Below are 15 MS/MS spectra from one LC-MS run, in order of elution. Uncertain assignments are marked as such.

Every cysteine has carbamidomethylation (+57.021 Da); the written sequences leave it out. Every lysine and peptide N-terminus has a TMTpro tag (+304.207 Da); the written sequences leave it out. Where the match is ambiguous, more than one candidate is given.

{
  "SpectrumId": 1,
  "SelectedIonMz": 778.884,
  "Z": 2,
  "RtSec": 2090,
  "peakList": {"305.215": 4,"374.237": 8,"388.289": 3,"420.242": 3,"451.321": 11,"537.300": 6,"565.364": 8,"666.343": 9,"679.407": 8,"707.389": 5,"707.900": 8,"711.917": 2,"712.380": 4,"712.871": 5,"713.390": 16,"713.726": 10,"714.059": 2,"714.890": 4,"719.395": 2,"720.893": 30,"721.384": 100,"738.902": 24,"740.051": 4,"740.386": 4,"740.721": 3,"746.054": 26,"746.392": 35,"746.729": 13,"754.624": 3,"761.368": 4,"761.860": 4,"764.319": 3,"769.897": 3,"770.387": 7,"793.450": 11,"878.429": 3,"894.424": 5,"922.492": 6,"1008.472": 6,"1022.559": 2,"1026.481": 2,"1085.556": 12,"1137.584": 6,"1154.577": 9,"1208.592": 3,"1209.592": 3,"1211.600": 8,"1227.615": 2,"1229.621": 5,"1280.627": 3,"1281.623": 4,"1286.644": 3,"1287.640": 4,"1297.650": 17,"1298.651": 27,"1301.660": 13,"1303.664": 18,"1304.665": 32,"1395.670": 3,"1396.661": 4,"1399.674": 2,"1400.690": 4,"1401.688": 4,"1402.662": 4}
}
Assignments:
- 451.321: y1 +K
- 565.364: y2 +N
- 679.407: y3 +N
- 793.450: y4 +N
- 922.492: y5 +E
- 1085.556: y6 +Y
- 764.319: b3 +S[Phospho]YE
- 537.300: b2-H3PO4
- 666.343: b3-H3PO4
- 894.424: b5-H3PO4
- 1008.472: b6-H3PO4
- 305.215: whole tag
Sequence: S[Phospho]YENNNK
Assignment confidence: 90%
Calculated monoisotopic mass: 1555.7529 Da; Share of listed intensity explained: 15%; Source protein: Basal complex transmembrane protein 2 (PF3D7_0704100, C0H4K4); Position in protein: 2498-2504

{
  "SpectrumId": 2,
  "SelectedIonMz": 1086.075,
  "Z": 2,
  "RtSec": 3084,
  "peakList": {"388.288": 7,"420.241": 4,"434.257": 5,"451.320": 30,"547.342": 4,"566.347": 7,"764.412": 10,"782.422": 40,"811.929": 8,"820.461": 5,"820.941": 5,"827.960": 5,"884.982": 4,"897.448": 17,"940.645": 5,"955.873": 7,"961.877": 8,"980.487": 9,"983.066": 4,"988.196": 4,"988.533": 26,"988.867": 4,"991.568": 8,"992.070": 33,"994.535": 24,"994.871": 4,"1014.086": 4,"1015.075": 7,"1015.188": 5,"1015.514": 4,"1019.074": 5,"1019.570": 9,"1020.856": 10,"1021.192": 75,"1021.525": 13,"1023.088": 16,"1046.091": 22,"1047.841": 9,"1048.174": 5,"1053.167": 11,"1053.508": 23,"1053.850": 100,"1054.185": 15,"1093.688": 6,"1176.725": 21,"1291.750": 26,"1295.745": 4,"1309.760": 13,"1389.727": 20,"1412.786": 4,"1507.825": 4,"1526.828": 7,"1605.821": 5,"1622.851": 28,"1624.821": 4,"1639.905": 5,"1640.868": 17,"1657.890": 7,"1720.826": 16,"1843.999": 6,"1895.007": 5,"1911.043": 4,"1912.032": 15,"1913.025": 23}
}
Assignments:
- 451.320: y1 +K
- 566.347: y2 +D
- 782.422: y4 +SE
- 897.448: y5 +D
- 1624.821: y8 +NKT[Phospho]
- 434.257: b1 +E
- 547.342: b2 +I
- 1093.688: b4 +NK
- 1389.727: b6 +T[Phospho]D
- 1720.826: b9 +SED
- 764.412: y4-H2O
- 980.487: y6-H3PO4
- 1412.786: y7-H3PO4
- 1526.828: y8-H3PO4
- 1639.905: y9-H3PO4
- 820.461: y9-H3PO4²⁺
- 1176.725: b5-H3PO4
- 1291.750: b6-H3PO4
- 1507.825: b8-H3PO4
- 1622.851: b9-H3PO4
- 811.929: b9-H3PO4²⁺
Sequence: EINKT[Phospho]DSEDK
Assignment confidence: 98%
Calculated monoisotopic mass: 2170.1340 Da; Share of listed intensity explained: 32%

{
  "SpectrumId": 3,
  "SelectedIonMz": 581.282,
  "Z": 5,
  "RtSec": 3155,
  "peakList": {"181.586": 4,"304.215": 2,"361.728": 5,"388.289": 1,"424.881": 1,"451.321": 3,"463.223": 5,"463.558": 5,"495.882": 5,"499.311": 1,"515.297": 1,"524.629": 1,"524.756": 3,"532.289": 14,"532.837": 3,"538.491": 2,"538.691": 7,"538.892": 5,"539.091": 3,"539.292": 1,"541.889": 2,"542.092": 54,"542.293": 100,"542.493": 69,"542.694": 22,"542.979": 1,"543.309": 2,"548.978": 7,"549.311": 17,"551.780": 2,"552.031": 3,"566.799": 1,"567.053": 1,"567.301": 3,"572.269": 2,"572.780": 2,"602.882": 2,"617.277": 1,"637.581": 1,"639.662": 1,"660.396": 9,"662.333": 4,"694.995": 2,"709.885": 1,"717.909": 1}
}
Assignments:
- 451.321: y1 +K
- 304.215: y2²⁺ +R
- 361.728: y3²⁺ +D
- 617.277: y7²⁺
- 495.882: y9³⁺ +DH
- 602.882: b6-H3PO4²⁺
- 660.396: b7-H3PO4²⁺
- 717.909: b8-H3PO4²⁺
Sequence: IKEAAT[Phospho]DDHDNDS[Phospho]DRK
Assignment confidence: 90%
Calculated monoisotopic mass: 2901.3728 Da; Share of listed intensity explained: 7%; Source protein: THUMP domain-containing protein (PF3D7_1249100, Q8I4U3); Position in protein: 72-87

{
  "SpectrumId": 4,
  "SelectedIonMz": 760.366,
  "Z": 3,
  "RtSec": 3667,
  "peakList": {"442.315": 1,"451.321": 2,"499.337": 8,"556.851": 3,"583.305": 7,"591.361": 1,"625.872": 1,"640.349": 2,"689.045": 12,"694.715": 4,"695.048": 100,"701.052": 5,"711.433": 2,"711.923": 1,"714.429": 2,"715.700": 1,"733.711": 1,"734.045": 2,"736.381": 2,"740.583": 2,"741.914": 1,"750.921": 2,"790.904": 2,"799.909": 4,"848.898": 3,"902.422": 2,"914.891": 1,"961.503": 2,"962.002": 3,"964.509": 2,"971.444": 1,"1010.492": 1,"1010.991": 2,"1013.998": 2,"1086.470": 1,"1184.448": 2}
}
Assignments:
- 451.321: y1 +K
- 442.315: y2²⁺ +K
- 499.337: y3²⁺ +N
- 556.851: y4²⁺ +D
- 640.349: y5²⁺ +S[Phospho]
- 848.898: y8²⁺ +SYS[Phospho]
- 583.305: b2 +YD
- 914.891: b9²⁺
- 591.361: y5-H3PO4²⁺
- 799.909: y8-H3PO4²⁺
- 902.422: b5-H3PO4
- 1184.448: b7-H3PO4
Sequence: YDSYS[Phospho]S[Phospho]DNKK
Assignment confidence: 50%
Next best: YDS[Phospho]YSS[Phospho]DNKK (prob. 40%)
Same sequence; the site is what is uncertain.
Source protein: AP complex subunit beta (PF3D7_0528100, Q8I3I6); Position in protein: 629-638

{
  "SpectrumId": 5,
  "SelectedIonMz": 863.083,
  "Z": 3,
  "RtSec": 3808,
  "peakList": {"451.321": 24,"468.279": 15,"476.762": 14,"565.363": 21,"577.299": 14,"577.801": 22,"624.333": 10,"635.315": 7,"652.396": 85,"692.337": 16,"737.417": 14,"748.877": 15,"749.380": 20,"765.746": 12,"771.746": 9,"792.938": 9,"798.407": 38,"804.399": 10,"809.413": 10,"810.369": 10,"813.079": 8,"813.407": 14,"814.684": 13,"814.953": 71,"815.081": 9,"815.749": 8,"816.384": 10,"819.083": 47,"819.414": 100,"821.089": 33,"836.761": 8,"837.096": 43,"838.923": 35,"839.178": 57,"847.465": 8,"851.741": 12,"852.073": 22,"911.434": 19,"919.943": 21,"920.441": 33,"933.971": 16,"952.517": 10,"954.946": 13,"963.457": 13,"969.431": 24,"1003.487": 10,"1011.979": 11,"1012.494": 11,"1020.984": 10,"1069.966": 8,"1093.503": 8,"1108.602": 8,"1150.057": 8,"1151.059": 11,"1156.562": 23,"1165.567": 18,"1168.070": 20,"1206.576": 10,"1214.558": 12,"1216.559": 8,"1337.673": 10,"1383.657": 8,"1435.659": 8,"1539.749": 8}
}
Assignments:
- 451.321: y1 +K
- 565.363: y2 +N
- 652.396: y3 +S
- 952.517: y5 +HY
- 476.762: y5²⁺
- 577.299: y7²⁺ +NS
- 468.279: b1 +Y
- 963.457: b5
- 624.333: b3-H3PO4
- 737.417: b4-H3PO4
Sequence: YSS[Phospho]IQEINDNSHYSNK
Assignment confidence: 65%
Next best: YS[Phospho]SIQEINDNSHYSNK (prob. 30%)
Same sequence; the site is what is uncertain.
Source protein: Putative E3 ubiquitin-protein ligase protein PFF1365c (PFF1365c, C6KTB7); Position in protein: 7243-7258

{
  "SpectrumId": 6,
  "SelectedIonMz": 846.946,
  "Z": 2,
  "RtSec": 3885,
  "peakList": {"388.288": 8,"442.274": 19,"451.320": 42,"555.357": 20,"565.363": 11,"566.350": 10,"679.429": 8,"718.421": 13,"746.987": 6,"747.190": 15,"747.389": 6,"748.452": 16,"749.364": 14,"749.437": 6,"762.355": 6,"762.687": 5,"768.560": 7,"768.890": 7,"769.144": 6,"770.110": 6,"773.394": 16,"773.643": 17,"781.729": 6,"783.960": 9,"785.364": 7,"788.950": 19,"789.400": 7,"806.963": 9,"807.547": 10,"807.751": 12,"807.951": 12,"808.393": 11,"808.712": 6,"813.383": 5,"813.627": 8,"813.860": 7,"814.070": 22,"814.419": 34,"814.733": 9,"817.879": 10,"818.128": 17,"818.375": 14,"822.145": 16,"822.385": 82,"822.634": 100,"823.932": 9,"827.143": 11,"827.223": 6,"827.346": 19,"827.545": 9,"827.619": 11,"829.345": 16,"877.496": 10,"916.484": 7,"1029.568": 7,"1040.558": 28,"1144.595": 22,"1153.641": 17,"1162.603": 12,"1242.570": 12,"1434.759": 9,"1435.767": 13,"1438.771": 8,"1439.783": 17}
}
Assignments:
- 451.320: y1 +K
- 566.350: y2 +D
- 679.429: y3 +L
- 442.274: b1 +H
- 555.357: b2 +I
- 718.421: b3 +Y
- 1242.570: b7
- 748.452: y4-H3PO4
- 877.496: y5-H3PO4
- 1040.558: y6-H3PO4
- 1153.641: y7-H3PO4
- 916.484: b5-H3PO4
- 1029.568: b6-H3PO4
- 1144.595: b7-H3PO4
Sequence: HIYES[Phospho]LDK
Assignment confidence: 99%
Calculated monoisotopic mass: 1691.8781 Da; Share of listed intensity explained: 25%; Source protein: Cation transporting P-ATPase (PF3D7_0504000, Q8I461); Position in protein: 1846-1853

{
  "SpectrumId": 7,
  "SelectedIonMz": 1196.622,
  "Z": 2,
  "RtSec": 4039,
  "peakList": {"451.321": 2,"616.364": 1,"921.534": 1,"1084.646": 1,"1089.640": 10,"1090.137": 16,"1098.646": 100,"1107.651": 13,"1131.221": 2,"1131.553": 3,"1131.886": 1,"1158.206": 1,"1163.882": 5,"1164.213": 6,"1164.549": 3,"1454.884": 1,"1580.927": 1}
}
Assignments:
- 451.321: y1 +K
- 921.534: y5
- 1454.884: y7 +TK
- 1580.927: y9-H3PO4
- 616.364: b3-H3PO4
Sequence: S[Phospho]IEGS[Phospho]TKNENLK
Assignment confidence: 85%
Calculated monoisotopic mass: 2391.2270 Da; Share of listed intensity explained: 4%; Source protein: peptidylprolyl isomerase (PF3D7_0812500, Q8IAW1); Position in protein: 498-509

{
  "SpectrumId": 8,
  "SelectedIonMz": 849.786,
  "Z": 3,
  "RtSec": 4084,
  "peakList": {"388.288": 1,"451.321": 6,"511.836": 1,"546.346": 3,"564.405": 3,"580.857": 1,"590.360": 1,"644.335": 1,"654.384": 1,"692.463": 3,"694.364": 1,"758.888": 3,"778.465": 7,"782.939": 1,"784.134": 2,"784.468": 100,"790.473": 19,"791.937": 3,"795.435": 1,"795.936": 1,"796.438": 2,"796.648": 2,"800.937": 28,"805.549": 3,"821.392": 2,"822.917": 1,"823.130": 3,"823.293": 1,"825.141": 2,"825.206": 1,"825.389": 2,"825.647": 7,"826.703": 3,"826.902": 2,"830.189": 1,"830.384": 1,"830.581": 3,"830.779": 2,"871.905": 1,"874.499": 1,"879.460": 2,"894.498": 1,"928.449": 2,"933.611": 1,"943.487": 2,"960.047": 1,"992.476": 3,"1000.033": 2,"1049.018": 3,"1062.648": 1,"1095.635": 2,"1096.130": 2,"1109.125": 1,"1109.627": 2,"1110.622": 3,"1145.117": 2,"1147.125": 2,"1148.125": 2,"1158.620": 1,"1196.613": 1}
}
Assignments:
- 451.321: y1 +K
- 564.405: y2 +I
- 692.463: y3 +Q
- 805.549: y4 +L
- 933.611: y5 +Q
- 1062.648: y6 +E
- 590.360: b2 +RE
- 511.836: b3²⁺ +K
- 871.905: b8²⁺
- 928.449: b9²⁺ +L
- 992.476: b10²⁺ +Q
- 1049.018: b11²⁺ +I
- 546.346: b4-H3PO4²⁺
- 694.364: b6-H3PO4²⁺
- 758.888: b7-H3PO4²⁺
- 822.917: b8-H3PO4²⁺
- 879.460: b9-H3PO4²⁺
- 943.487: b10-H3PO4²⁺
- 1000.033: b11-H3PO4²⁺
Sequence: REKS[Phospho]S[Phospho]EEQLQIK
Assignment confidence: 99%
Calculated monoisotopic mass: 2546.3328 Da; Share of listed intensity explained: 16%; Source protein: Uncharacterized protein (PF3D7_1228400, Q8I5D4); Position in protein: 174-185

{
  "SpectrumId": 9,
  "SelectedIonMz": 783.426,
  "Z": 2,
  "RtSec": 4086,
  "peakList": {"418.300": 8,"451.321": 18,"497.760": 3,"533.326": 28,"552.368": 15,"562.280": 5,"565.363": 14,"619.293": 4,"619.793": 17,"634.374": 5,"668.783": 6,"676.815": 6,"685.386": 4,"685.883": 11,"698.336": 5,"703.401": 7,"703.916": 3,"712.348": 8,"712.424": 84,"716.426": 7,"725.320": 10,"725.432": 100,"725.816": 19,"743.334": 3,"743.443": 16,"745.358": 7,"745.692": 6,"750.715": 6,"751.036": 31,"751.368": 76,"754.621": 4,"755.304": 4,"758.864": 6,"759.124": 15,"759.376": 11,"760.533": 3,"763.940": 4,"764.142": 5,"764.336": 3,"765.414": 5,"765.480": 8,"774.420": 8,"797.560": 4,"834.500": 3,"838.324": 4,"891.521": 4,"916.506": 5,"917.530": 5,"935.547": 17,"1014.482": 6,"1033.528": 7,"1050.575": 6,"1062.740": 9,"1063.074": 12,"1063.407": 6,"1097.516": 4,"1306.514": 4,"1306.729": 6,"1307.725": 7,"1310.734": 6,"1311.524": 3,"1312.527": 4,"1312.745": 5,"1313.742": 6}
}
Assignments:
- 451.321: y1 +K
- 552.368: y2 +T
- 765.480: y4 +NV
- 1033.528: y6 +TS[Phospho]
- 418.300: b1 +L
- 533.326: b2 +D
- 634.374: b3 +T
- 1014.482: b6 +S[Phospho]NV
- 834.500: y5-H3PO4
- 935.547: y6-H3PO4
- 1050.575: y7-H3PO4
- 703.401: b4-H3PO4
- 916.506: b6-H3PO4
- 1097.516: b7-H2O
- 774.420: prec-H2O²⁺
Sequence: LDTS[Phospho]NVTK
Assignment confidence: 99%
Calculated monoisotopic mass: 1564.8359 Da; Share of listed intensity explained: 20%; Source protein: Uncharacterized protein (PF3D7_1138700, Q8IHX8); Position in protein: 1588-1595

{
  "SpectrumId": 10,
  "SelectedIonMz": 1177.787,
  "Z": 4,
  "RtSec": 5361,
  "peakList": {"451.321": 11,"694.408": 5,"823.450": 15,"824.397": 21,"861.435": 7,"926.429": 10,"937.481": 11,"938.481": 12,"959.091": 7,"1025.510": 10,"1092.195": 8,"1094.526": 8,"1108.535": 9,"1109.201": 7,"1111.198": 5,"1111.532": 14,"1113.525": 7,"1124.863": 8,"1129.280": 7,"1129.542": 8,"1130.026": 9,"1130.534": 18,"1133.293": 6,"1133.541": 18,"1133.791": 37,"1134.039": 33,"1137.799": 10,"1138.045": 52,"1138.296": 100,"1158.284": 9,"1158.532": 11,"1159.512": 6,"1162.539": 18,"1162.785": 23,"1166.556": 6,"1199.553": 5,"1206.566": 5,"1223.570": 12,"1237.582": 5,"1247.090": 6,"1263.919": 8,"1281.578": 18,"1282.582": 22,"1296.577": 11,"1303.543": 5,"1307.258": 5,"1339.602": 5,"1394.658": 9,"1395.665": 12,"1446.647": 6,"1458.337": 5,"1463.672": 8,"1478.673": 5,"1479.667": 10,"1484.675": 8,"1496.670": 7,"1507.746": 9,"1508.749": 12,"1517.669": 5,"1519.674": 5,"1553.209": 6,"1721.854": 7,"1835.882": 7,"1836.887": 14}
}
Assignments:
- 451.321: y1 +K
- 694.408: y3 +NE
- 823.450: y4 +E
- 938.481: y5 +D
- 1025.510: y6 +S
- 824.397: b5
- 937.481: b6 +I
- 1166.556: b8 +ND
- 1281.578: b9 +D
- 1394.658: b10 +L
- 1507.746: b11 +I
- 1835.882: b14 +NVD
- 1094.526: y7-H3PO4
- 1223.570: y8-H3PO4
- 1303.543: y8-H2O
- 926.429: y10-NH3²⁺
- 1282.582: b9 M+1
- 1395.665: b10 M+1
- 1508.749: b11 M+1
- 1836.887: b14 M+1
Sequence: SETSDINDDLINVDM[Oxidation]HEFSNNEKDES[Phospho]SDENEK
Assignment confidence: 80%
Next best: SETSDINDDLINVDM[Oxidation]HEFSNNEKDESS[Phospho]DENEK (prob. 10%)
Same sequence; the site is what is uncertain.
Source protein: GPCR-like receptor SR25 (PF3D7_0713400, Q8IBW3); Position in protein: 82-113

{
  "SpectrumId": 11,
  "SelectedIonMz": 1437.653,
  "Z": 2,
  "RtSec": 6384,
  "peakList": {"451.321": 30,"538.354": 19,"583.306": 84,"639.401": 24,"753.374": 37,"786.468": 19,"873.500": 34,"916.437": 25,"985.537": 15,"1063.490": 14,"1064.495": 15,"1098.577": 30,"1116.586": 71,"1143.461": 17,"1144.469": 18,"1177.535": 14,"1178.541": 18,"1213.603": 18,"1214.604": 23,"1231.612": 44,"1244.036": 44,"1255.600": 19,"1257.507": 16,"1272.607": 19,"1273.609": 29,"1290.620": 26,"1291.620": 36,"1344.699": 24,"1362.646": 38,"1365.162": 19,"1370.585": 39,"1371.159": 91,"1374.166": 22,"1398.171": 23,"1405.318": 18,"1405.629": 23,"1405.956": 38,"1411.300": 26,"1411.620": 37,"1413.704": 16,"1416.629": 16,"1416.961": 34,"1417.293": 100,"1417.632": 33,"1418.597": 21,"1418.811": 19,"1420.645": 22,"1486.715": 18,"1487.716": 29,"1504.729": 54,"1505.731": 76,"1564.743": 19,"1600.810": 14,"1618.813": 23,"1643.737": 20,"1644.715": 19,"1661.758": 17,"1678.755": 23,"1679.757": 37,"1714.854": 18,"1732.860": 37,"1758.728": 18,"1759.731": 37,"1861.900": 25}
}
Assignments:
- 451.321: y1 +K
- 538.354: y2 +S
- 639.401: y3 +T
- 786.468: y4 +F
- 873.500: y5 +S
- 1116.586: y7 +NE
- 1231.612: y8 +D
- 1344.699: y9 +I
- 1504.729: y10 +C
- 583.306: b2 +YD
- 1143.461: b6
- 1257.507: b7 +N
- 1370.585: b8 +I
- 1758.728: b11 +CID
- 1098.577: y7-H2O
- 1213.603: y8-H2O
- 1486.715: y10-H2O
- 1487.716: y10-NH3
- 753.374: b4-H3PO4
- 916.437: b5-H3PO4
- 1272.607: b8-H3PO4
- 1144.469: b6 M+1
- 1214.604: y8-H2O M+1
- 1273.609: b8-H3PO4 M+1
- 1505.731: y10 M+1
Sequence: YDST[Phospho]YENICIDNESFTSK
Assignment confidence: 60%
Next best: YDS[Phospho]TYENICIDNESFTSK (prob. 35%)
Same sequence; the site is what is uncertain.
Source protein: Uncharacterized protein (PF3D7_1435600, Q8ILA8); Position in protein: 558-575

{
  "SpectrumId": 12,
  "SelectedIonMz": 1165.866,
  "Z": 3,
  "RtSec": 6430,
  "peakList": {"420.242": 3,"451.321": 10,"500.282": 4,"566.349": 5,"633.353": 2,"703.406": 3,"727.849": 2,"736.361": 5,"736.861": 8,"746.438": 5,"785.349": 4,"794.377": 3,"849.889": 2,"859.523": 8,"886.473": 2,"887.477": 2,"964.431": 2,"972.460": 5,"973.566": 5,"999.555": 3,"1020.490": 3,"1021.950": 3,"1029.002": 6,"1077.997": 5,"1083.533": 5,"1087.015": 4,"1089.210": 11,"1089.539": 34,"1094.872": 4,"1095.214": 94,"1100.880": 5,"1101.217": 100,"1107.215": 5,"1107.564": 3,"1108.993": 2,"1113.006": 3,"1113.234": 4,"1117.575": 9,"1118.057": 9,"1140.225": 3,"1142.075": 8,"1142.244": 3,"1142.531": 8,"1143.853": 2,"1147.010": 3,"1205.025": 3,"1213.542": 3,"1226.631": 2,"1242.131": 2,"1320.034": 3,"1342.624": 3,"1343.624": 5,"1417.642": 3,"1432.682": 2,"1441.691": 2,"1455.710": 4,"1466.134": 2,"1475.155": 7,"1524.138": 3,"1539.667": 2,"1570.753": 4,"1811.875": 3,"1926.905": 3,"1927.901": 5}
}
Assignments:
- 451.321: y1 +K
- 566.349: y2 +D
- 703.406: y3 +H
- 785.349: y10²⁺
- 420.242: b1 +D
- 633.353: b3 +VN
- 746.438: b4 +L
- 859.523: b5 +I
- 973.566: b6 +N
- 1342.624: b9 +SS[Phospho]D
- 1455.710: b10 +I
- 1811.875: b13 +NLE
- 1926.905: b14 +D
- 886.473: y5-H3PO4
- 999.555: y6-H3PO4
- 500.282: y6-H3PO4²⁺
- 736.361: y10-H3PO4²⁺
- 736.861: y10-H3PO4²⁺ M+1
- 887.477: y5-H3PO4 M+1
- 1927.901: b14 M+1
Sequence: DVNLINSS[Phospho]DINLEDNNEDIS[Phospho]NHDK
Assignment confidence: 50%
Next best: DVNLINS[Phospho]SDINLEDNNEDIS[Phospho]NHDK (prob. 40%)
Same sequence; the site is what is uncertain.
Source protein: Uncharacterized protein (PF3D7_0807600, C0H4S8); Position in protein: 414-437

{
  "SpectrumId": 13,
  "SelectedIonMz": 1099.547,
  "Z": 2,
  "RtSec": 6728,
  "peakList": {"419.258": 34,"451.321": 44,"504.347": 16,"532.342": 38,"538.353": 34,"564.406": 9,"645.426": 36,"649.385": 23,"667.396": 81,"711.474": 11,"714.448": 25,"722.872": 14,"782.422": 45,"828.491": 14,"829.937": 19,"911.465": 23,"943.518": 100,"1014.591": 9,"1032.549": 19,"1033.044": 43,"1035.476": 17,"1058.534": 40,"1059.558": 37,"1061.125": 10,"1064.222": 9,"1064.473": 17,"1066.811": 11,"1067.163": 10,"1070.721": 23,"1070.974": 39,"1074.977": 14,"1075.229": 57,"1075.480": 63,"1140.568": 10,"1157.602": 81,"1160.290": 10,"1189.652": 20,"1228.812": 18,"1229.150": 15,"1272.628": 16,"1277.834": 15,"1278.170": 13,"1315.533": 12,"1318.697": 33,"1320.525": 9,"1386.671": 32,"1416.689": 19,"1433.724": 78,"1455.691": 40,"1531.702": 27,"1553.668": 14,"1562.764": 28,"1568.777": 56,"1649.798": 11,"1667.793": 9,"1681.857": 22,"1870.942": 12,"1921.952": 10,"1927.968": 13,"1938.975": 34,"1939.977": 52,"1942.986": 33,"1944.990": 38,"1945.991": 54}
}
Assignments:
- 451.321: y1 +K
- 538.353: y2 +S
- 667.396: y3 +E
- 782.422: y4 +D
- 911.465: y5 +E
- 1058.534: y6 +F
- 1157.602: y7 +V
- 1272.628: y8 +D
- 1386.671: y9 +N
- 1553.668: y10 +S[Phospho]
- 419.258: b1 +N
- 532.342: b2 +I
- 645.426: b3 +L
- 1140.568: b7
- 1531.702: b10 +FED
- 649.385: y3-H2O
- 1455.691: y10-H3PO4
- 1568.777: y11-H3PO4
- 1681.857: y12-H3PO4
- 714.448: b4-H3PO4
- 828.491: b5-H3PO4
- 943.518: b6-H3PO4
- 1189.652: b8-H3PO4
- 1318.697: b9-H3PO4
- 1433.724: b10-H3PO4
- 1562.764: b11-H3PO4
- 1649.798: b12-H3PO4
- 504.347: a2
Sequence: NILS[Phospho]NDVFEDESK
Assignment confidence: 99%
Calculated monoisotopic mass: 2197.0801 Da; Share of listed intensity explained: 56%; Source protein: Oxysterol-binding protein, putative (PF3D7_1131800, Q8II47); Position in protein: 665-677

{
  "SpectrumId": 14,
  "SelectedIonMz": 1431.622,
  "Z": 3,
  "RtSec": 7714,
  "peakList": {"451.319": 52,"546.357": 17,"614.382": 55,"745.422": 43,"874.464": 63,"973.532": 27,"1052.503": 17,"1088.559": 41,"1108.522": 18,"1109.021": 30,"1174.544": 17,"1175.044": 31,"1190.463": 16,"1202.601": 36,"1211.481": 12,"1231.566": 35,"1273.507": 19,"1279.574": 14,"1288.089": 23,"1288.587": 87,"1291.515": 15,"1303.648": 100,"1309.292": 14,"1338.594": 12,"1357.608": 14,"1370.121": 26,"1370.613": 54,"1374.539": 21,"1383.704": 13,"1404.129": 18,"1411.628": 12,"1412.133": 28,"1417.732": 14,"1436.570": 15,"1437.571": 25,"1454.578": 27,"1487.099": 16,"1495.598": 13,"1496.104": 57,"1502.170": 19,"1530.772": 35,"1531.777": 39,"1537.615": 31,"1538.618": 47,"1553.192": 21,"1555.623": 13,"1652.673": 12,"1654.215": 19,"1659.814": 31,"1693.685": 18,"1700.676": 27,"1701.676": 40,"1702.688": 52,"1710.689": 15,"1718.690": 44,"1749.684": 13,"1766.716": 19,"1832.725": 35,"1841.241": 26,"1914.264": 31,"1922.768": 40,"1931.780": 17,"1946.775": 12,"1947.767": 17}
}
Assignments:
- 451.319: y1 +K
- 614.382: y2 +Y
- 745.422: y3 +M
- 874.464: y4 +E
- 973.532: y5 +V
- 1088.559: y6 +D
- 1202.601: y7 +N
- 1303.648: y8 +T
- 1530.772: y10 +NI
- 1659.814: y11 +E
- 1108.522: y16²⁺
- 1288.089: y19²⁺ +NNM
- 546.357: b2 +QI
- 1190.463: b7
- 1291.515: b8 +T
- 1454.578: b9 +Y
- 1555.623: b10 +T
- 1718.690: b11 +Y
- 1832.725: b12 +N
- 1946.775: b13 +N
- 1279.574: y19-NH3²⁺
- 1411.628: y21-NH3²⁺
- 1273.507: b8-H2O
- 1436.570: b9-H2O
- 1537.615: b10-H2O
- 1700.676: b11-H2O
- 1701.676: b11-NH3
- 1109.021: y16²⁺ M+1
- 1412.133: y21-NH3²⁺ M+1
- 1437.571: b9-H2O M+1
- 1531.777: y10 M+1
- 1538.618: b10-H2O M+1
- 1702.688: b11-NH3 M+1
- 1947.767: b13 M+1
Sequence: QICS[Phospho]DSDTYTYNNMNNNDVENITNDVEMYK
Assignment confidence: 65%
Next best: QICSDS[Phospho]DTYTYNNMNNNDVENITNDVEMYK (prob. 35%)
Same sequence; the site is what is uncertain.
Source protein: AP2 domain transcription factor AP2-O, putative (PF3D7_1143100, Q8IHT5); Position in protein: 405-434

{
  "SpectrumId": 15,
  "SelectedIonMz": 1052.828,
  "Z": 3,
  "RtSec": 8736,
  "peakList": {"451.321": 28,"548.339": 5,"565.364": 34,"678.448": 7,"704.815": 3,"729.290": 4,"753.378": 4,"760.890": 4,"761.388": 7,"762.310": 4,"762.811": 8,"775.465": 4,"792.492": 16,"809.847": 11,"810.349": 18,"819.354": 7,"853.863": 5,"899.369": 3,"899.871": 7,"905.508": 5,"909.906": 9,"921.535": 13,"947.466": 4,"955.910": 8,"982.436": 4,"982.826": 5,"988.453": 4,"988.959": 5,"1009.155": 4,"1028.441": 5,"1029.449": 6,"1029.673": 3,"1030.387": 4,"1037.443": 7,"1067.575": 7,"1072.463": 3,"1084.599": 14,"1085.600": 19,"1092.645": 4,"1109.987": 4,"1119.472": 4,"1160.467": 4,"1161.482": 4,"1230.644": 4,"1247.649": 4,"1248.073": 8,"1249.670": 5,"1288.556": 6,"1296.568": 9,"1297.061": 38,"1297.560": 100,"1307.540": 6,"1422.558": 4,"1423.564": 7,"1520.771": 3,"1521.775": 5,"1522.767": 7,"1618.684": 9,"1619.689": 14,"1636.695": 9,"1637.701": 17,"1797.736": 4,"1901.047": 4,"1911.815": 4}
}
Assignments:
- 451.321: y1 +K
- 565.364: y2 +N
- 678.448: y3 +L
- 792.492: y4 +N
- 921.535: y5 +E
- 1084.599: y6 +Y
- 1247.649: y7 +Y
- 1520.771: y9 +CL
- 760.890: y9²⁺
- 1160.467: b7
- 1307.540: b8 +F
- 1422.558: b9 +D
- 1636.695: b11 +TI
- 548.339: y2-NH3
- 775.465: y4-NH3
- 1067.575: y6-NH3
- 1230.644: y7-NH3
- 947.466: b6-H3PO4
- 1618.684: b11-H2O
- 761.388: y9²⁺ M+1
- 1085.600: y6 M+1
- 1521.775: y9 M+1
- 1522.767: y9 M+2
- 1619.689: b11-H2O M+1
- 1637.701: b11 M+1
Sequence: DTLS[Phospho]DEDFDTICLYYENLNK
Assignment confidence: 80%
Next best: DT[Phospho]LSDEDFDTICLYYENLNK (prob. 20%)
Same sequence; the site is what is uncertain.
Source protein: Kelch protein K10 (PF3D7_1022600, Q8IJH9); Position in protein: 35-54

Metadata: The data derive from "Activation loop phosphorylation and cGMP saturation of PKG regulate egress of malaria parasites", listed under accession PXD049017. The sample was sourced from Plasmodium falciparum 3D7. Recorded for this sample: strain: 3D7; material: schizonts; treatment: compound 2 for 2 h then washout for 15 min; extract: phosphopeptides (SMOAC TiO2 and Fe-NTA), high pH reversed-phase fraction; tmt mix: PKG-GFP control, pkg T695A and pkg T695E lines (rapamycin treated), 3 biological x 2 technical replicates; fraction: 4. Proteolytic enzyme: trypsin. Acquisition details: instrument Orbitrap Eclipse, fragmentation CID.